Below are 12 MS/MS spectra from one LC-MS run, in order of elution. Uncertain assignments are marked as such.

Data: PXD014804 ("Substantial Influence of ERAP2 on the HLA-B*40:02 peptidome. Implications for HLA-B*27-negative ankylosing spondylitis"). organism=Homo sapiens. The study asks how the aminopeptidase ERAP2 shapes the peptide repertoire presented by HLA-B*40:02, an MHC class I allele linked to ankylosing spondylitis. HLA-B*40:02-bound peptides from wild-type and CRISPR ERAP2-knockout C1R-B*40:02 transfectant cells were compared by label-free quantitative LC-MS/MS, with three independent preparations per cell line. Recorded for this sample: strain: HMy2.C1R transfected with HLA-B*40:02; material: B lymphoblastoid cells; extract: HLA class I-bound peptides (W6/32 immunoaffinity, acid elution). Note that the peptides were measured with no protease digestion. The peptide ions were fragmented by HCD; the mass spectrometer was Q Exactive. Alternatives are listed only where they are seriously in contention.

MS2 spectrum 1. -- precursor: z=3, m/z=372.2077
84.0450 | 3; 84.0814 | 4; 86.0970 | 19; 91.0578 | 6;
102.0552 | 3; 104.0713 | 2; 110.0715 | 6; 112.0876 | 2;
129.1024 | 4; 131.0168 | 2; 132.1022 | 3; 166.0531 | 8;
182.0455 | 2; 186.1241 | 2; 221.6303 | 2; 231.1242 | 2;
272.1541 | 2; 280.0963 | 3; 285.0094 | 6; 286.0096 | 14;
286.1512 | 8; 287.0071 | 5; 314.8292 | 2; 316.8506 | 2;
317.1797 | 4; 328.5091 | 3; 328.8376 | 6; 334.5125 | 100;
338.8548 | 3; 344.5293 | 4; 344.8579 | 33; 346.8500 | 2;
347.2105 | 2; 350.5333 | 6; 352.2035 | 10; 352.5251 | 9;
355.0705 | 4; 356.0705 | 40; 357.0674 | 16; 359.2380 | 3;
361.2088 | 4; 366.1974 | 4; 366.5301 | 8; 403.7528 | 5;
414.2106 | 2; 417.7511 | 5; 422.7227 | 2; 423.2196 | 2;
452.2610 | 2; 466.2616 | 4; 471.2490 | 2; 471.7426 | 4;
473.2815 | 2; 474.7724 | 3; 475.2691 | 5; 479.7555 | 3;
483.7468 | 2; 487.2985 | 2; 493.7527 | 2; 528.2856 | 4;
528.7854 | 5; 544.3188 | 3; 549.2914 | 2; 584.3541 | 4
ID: REREGQARL
Probability: 0.90
Alternatives: none found
Explained intensity: 16%
Annotated peaks: immonium L/I 86.10 | b2 286.15 | precursor-17^3 366.53 | precursor-18^3 366.20 | immonium E-18 84.05 | immonium E 102.06 | y3 359.24 | y5 544.32 | y1 132.10 | y8^2 479.76 | immonium R-17 112.09 | b3^2 221.63 | y4 487.30 | b8-17^2 483.75 | b7^2 414.21 | y8-17^2 471.25

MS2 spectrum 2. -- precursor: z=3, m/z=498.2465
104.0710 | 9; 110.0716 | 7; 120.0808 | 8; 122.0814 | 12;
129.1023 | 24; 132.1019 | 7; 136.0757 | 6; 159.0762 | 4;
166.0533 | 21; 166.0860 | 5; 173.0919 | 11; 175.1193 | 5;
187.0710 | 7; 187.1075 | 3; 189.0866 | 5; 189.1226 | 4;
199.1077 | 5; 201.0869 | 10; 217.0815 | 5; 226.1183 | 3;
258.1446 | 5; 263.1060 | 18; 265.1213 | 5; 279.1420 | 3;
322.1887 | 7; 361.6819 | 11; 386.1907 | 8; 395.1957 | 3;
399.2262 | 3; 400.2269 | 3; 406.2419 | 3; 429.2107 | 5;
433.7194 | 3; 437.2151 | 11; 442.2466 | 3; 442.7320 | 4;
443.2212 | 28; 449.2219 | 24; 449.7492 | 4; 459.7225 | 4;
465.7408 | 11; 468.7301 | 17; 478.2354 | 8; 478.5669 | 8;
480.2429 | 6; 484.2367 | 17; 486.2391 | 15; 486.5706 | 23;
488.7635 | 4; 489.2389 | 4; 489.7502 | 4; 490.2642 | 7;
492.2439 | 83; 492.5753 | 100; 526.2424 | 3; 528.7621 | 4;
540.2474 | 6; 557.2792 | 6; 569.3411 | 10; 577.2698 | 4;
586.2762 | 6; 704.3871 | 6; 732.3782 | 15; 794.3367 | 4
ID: RERDVDREDRF
Probability: 0.99
Alternatives: none found
Explained intensity: 42%
Annotated peaks: precursor-17^3 492.58 | precursor-18^3 492.24 | y7^2 468.73 | y5^2 361.68 | y3 437.22 | b6^2 386.19 | immonium F 120.08 | y2 322.19 | b9^2 586.28 | b4-17 540.25 | b4 557.28 | y1 166.09 | b9-18^2 577.27 | b8^2 528.76 | y7-18^2 459.72 | y8^2 526.24 | b4^2 279.14

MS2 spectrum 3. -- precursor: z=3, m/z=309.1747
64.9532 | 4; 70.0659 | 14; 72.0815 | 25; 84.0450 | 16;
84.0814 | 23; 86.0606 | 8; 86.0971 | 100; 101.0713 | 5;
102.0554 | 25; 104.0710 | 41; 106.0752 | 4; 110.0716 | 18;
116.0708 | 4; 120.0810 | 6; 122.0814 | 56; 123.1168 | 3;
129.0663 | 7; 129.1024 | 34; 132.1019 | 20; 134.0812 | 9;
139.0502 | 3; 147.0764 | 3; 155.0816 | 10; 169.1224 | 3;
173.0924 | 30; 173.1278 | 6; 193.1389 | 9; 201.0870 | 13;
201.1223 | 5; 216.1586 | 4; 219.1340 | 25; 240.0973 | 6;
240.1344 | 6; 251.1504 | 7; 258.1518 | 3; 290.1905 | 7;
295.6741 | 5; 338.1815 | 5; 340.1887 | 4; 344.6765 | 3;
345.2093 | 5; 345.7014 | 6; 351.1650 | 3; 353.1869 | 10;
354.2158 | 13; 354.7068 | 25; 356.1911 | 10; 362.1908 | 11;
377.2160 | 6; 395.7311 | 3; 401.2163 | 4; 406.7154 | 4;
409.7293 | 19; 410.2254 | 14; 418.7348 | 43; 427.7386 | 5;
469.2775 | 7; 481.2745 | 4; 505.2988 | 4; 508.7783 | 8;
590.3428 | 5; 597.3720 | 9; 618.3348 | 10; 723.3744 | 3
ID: AEQKIHSL
Probability: 0.99
Alternatives: none found
Explained intensity: 50%
Annotated peaks: immonium L/I 86.10 | y7-18^2 418.73 | a2 173.09 | y6-17^2 354.71 | y2 219.13 | immonium E 102.06 | immonium K-17 84.08 | y1 132.10 | immonium H 110.07 | immonium E-18 84.05 | y6-18^2 354.22 | b2 201.09 | y3 356.19 | y5 597.37 | internal-IH 251.15 | y4 469.28 | y2-18 201.12 | y3-18 338.18 | y7^2 427.74 | immonium Q 101.07

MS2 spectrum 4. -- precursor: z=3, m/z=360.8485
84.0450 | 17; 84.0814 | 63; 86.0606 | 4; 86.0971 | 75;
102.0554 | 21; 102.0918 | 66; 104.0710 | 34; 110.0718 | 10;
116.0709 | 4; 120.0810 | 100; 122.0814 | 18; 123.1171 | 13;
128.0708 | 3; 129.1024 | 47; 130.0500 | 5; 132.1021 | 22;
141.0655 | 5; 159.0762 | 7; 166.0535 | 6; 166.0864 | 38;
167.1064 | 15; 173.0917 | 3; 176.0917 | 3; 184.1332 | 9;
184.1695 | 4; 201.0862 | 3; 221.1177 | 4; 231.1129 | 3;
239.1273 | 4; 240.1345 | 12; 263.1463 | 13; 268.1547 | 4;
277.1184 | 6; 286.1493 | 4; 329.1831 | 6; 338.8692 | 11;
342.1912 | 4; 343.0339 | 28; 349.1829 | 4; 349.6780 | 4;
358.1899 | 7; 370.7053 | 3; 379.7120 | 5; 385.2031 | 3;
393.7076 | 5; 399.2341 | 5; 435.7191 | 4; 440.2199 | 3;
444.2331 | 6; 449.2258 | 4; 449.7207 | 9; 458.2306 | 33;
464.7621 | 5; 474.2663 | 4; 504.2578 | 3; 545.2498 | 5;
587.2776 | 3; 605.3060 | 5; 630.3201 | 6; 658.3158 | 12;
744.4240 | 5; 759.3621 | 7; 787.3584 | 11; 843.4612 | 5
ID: KEAETRAEF
Probability: 0.99
Alternatives: none found
Explained intensity: 40%
Annotated peaks: immonium F 120.08 | immonium K-17 84.08 | y1 166.09 | b4 458.23 | immonium E 102.06 | immonium E-18 84.05 | b2-18 240.13 | b8-17^2 449.72 | b6^2 358.19 | b3 329.18 | y2-18 277.12 | y5-18 605.31 | b7^2 393.71 | b6-18^2 349.18 | b8-18^2 449.23 | b6-17^2 349.68 | b4-18 440.22 | b7-17^2 385.20 | y4-18 504.26

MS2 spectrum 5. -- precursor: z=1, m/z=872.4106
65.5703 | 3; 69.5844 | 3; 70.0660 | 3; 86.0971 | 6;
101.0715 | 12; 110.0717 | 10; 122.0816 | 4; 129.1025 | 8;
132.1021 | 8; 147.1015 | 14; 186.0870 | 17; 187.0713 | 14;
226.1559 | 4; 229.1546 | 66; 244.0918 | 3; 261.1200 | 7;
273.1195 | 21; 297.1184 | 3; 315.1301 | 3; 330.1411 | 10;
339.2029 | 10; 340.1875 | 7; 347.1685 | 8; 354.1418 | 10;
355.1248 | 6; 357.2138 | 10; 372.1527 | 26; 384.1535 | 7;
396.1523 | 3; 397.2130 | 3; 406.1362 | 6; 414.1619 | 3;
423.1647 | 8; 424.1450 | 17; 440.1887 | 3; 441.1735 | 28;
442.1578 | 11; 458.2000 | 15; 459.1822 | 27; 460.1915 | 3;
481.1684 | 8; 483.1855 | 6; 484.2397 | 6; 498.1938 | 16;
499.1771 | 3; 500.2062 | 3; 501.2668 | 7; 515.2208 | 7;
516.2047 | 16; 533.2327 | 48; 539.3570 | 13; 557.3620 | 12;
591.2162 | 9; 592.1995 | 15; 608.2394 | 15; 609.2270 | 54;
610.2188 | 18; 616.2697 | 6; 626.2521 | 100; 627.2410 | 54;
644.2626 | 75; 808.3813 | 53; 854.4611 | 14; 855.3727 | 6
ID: GEGQSGQPL
Probability: 0.99
Alternatives: none found
Explained intensity: 58%
Annotated peaks: b7-18 626.25 | b7 644.26 | y2 229.15 | b7-17 627.24 | b5-18 441.17 | b5 459.18 | b4 372.15 | internal-GQS 273.12 | internal-GQ 186.09 | b6-18 498.19 | b6 516.20 | b2 187.07 | immonium Q 101.07 | b5-17 442.16 | y3-18 339.20 | y3 357.21 | internal-GQSG 330.14 | b4-18 354.14 | y1 132.10 | y5 501.27 | y5-17 484.24 | immonium L/I 86.10 | a7 616.27 | b4-17 355.12 | internal-EGQ-18 297.12 | internal-EGQ 315.13 | immonium P 70.07 | b6-17 499.18 | b3 244.09 | y4-17 397.21

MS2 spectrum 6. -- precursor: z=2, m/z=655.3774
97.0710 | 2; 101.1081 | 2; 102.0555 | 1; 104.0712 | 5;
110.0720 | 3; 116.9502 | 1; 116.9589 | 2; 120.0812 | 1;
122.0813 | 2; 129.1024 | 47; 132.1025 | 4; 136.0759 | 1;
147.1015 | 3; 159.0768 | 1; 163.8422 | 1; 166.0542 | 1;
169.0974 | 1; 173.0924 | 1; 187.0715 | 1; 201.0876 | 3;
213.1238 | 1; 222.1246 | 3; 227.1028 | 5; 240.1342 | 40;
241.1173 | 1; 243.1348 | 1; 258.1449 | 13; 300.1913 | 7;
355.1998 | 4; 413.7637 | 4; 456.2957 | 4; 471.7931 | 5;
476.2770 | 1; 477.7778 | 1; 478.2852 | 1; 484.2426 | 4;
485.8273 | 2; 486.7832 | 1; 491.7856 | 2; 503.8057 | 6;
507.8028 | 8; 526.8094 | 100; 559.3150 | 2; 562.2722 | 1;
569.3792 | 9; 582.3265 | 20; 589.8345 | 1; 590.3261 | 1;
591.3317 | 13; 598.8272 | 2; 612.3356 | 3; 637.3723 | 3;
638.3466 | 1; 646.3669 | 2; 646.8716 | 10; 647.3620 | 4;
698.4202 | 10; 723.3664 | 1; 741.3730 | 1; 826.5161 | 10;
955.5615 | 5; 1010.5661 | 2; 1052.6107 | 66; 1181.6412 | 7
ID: KEPEKEIRPAL
Probability: 0.99
Alternatives: none found
Explained intensity: 74%
Annotated peaks: y9^2 526.81 | y9 1052.61 | b2-18 240.13 | y10-18^2 582.33 | y10^2 591.33 | b2 258.14 | y6 698.42 | y7 826.52 | precursor-17^2 646.87 | y5 569.38 | y10 1181.64 | y3 300.19 | internal-EP 227.10 | y8 955.56 | y4 456.30 | y7^2 413.76 | y1 132.10 | b3 355.20 | b4 484.24 | b5 612.34 | a1 101.11 | b8 1010.57 | precursor-18^2 646.37 | b6 741.37 | immonium E 102.06 | y8^2 478.29 | internal-PA 169.10 | b10^2 589.83 | b6-18 723.37 | internal-EI 243.13 | b2-17 241.12

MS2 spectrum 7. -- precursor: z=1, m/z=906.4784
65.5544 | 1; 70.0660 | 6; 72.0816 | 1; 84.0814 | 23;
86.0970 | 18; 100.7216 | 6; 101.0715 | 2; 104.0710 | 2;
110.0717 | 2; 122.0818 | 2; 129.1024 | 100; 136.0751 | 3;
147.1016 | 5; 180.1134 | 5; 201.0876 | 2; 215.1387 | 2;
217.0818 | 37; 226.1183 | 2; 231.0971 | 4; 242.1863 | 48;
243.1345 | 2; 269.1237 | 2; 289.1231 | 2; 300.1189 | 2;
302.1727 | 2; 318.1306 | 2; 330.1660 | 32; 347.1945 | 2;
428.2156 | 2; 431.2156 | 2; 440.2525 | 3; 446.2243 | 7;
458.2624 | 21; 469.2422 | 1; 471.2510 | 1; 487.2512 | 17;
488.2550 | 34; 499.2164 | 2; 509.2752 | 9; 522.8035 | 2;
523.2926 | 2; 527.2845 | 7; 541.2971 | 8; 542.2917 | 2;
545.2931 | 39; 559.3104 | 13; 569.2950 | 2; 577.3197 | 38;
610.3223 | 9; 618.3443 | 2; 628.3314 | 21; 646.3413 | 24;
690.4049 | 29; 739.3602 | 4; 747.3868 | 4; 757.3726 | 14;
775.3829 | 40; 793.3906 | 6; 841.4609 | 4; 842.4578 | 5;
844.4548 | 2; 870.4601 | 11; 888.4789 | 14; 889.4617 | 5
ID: SELKSTEL
Probability: 0.99
Alternatives: none found
Explained intensity: 60%
Annotated peaks: internal-LK 242.19 | b7 775.38 | b5 545.29 | y5 577.32 | b2 217.08 | b3 330.17 | y6 690.40 | b6 646.34 | immonium K-17 84.08 | b4 458.26 | b6-18 628.33 | immonium L/I 86.10 | b7-18 757.37 | y5-18 559.31 | internal-KSTE 446.22 | b5-18 527.28 | a7 747.39 | internal-TE 231.10 | b4-18 440.25 | y4-18 431.22 | internal-STE 318.13 | y2-18 243.13 | internal-STE-18 300.12 | a3 302.17 | a6 618.34

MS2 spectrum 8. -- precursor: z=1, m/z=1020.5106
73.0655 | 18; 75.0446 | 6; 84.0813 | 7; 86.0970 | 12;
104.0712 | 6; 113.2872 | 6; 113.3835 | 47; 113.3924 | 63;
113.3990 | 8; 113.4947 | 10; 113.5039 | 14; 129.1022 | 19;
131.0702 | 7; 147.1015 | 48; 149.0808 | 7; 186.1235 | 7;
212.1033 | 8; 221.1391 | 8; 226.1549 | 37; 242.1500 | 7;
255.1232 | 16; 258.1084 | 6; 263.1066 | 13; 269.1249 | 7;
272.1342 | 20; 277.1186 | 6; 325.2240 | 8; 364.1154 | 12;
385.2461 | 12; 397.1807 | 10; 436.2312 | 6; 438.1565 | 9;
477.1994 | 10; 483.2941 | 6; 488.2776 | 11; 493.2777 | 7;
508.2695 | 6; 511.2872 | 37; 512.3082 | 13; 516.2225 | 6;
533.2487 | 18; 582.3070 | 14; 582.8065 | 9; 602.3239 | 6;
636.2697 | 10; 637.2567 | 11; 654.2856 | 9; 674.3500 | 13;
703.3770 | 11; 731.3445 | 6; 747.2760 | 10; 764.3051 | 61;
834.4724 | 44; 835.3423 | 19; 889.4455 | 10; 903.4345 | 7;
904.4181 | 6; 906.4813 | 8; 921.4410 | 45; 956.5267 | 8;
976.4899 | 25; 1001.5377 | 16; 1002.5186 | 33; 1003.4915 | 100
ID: RDFNPTATV
Probability: 0.99
Alternatives: none found
Explained intensity: 19%
Annotated peaks: precursor-17 1003.49 | precursor-18 1002.52 | b2 272.13 | b4 533.25 | y5 488.28 | b8 903.43 | b4-17 516.22 | y6 602.32 | b6 731.34

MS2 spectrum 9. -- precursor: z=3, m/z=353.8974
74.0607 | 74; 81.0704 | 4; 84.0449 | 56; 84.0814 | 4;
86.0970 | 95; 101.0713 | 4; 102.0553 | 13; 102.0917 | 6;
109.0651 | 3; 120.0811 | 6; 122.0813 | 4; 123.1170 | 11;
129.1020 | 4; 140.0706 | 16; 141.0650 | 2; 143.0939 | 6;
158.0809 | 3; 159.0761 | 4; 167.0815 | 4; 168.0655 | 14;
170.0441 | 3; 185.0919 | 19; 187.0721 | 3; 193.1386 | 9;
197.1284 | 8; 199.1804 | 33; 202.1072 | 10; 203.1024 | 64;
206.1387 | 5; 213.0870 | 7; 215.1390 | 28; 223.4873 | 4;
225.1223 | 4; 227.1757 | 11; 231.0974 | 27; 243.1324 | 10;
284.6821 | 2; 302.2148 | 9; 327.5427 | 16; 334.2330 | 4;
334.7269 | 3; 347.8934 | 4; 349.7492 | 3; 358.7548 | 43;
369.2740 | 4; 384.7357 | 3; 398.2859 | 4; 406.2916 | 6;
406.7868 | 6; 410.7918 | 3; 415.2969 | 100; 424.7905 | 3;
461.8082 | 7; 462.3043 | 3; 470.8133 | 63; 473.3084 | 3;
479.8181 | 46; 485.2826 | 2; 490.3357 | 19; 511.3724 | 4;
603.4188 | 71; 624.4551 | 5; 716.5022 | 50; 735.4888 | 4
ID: TEILIFIIV-(-0.98)
Probability: 0.50
Alternatives: none found
Annotated peaks: immonium L/I 86.10 | a1 74.06 | y5 603.42 | a2 203.10 | immonium E-18 84.04 | y6 716.50 | b2 231.10 | y4 490.34 | immonium E 102.06 | b2-18 213.09 | immonium F 120.08 | precursor-18^3 347.89

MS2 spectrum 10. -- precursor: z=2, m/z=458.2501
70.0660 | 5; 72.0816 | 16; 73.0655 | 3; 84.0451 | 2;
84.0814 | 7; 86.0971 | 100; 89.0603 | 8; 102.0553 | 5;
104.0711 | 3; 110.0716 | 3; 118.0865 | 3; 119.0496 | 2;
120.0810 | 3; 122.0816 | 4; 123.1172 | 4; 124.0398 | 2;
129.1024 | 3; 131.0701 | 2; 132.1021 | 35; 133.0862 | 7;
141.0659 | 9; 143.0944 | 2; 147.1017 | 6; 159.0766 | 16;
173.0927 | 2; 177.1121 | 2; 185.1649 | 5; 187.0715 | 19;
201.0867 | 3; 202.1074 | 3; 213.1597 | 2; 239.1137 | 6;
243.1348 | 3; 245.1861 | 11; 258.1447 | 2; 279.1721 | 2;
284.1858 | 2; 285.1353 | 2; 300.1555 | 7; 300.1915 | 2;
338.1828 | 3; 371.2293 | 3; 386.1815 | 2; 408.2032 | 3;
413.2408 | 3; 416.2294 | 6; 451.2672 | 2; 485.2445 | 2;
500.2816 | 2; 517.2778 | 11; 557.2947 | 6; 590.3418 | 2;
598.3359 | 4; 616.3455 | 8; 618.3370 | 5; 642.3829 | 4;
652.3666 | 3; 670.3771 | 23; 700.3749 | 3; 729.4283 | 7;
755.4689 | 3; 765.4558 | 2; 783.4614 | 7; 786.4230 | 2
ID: GELVTHFL
Probability: 0.99
Alternatives: none found
Explained intensity: 61%
Annotated peaks: immonium L/I 86.10 | y1 132.10 | b2 187.07 | immonium V 72.08 | a2 159.08 | y4 517.28 | y5 616.35 | b3 300.16 | y6 729.43 | internal-TH 239.11 | y3 416.23 | immonium E 102.06 | internal-LV-28 185.16 | y5-18 598.34 | internal-VTH 338.18 | immonium F 120.08 | internal-EL 243.13 | immonium H 110.07 | internal-THF 386.18 | internal-LVTH 451.27 | internal-LV 213.16 | immonium E-18 84.05 | internal-HF 285.14 | y2 279.17

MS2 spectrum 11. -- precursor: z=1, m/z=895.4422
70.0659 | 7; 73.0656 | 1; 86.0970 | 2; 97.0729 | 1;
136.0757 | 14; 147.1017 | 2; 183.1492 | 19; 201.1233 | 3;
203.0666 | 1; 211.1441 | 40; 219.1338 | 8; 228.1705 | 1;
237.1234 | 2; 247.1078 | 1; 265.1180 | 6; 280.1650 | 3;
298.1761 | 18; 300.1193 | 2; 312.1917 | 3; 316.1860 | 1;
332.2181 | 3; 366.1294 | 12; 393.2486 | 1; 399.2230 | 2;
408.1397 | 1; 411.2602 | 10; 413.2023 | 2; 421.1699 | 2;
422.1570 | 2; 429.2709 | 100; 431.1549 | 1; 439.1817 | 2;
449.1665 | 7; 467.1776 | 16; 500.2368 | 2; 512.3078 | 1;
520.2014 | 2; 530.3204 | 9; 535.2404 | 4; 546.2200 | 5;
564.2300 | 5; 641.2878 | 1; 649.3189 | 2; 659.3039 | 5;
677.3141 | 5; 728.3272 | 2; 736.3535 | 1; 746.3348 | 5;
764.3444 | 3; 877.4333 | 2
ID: SDYTPLSL
Probability: 0.99
Alternatives: none found
Explained intensity: 92%
Annotated peaks: y4 429.27 | internal-PL 211.14 | internal-PL-28 183.15 | internal-PLS 298.18 | b4 467.18 | immonium Y 136.08 | b3 366.13 | y4-18 411.26 | y5 530.32 | y2 219.13 | b4-18 449.17 | immonium P 70.07 | internal-YT 265.12 | b5 564.23 | b5-18 546.22 | b6-18 659.30 | b7-18 746.33 | b6 677.31 | internal-TPL 312.19 | y2-18 201.12 | y3 332.22 | b7 764.34 | internal-PLS-18 280.17 | immonium L/I 86.10 | internal-YT-28 237.12 | precursor-18 877.43 | a4 439.18 | internal-TPLS 399.22 | a6 649.32 | b2 203.07 | internal-YT-18 247.11 | a7 736.35 | y5-18 512.31

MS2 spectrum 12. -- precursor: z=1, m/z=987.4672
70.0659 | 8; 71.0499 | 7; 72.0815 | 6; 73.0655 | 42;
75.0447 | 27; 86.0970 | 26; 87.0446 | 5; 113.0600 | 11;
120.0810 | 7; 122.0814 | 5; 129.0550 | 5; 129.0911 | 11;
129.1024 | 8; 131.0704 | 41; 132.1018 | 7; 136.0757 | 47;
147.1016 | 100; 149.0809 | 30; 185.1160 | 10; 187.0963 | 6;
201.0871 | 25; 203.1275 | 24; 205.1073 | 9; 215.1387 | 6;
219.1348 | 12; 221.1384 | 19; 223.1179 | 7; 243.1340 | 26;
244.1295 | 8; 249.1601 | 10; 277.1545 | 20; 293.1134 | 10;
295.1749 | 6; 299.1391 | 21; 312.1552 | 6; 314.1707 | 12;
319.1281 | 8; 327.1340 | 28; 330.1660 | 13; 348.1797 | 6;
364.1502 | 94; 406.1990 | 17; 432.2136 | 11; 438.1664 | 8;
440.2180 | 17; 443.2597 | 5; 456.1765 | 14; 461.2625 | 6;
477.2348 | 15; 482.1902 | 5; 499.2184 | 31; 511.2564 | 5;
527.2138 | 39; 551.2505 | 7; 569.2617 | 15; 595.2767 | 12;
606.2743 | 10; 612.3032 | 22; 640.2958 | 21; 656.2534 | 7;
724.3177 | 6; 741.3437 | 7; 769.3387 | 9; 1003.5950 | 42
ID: AEYYLESL
Probability: 0.99
Alternatives: none found
Explained intensity: 39%
Annotated peaks: b3 364.15 | immonium Y 136.08 | b4 527.21 | a4 499.22 | immonium L/I 86.10 | b2 201.09 | a5 612.30 | b5 640.30 | internal-YLE 406.20 | internal-YYL 440.22 | internal-EYYL 569.26 | internal-EYY 456.18 | y3-18 330.17 | y2 219.13 | b6 769.34 | internal-EYY-18 438.17 | y1 132.10 | a6 741.34 | y3 348.18 | y4 461.26